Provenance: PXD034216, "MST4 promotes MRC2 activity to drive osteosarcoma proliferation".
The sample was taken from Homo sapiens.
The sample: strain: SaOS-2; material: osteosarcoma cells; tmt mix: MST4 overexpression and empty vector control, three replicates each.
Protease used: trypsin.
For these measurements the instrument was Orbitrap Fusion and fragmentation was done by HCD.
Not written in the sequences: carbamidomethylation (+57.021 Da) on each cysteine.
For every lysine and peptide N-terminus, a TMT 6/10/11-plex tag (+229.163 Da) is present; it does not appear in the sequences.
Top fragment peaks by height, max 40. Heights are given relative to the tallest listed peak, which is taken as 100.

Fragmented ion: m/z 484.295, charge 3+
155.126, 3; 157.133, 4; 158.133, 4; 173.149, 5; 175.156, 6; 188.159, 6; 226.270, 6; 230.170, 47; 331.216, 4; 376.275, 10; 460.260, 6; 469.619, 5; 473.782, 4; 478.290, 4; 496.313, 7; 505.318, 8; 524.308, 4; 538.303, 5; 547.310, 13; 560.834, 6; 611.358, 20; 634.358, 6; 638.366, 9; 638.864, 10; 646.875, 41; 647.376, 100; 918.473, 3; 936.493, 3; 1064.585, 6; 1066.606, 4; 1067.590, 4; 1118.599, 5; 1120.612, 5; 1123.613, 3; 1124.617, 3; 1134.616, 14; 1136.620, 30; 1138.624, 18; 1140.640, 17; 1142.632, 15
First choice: TLGSLM[Oxidation]NIK
ID confidence: 0.40
Annotation:
mz,ion
230.170,cleaved tag
376.275,y1
560.834,y8++
331.216,b1
478.290,precursor-H2O+++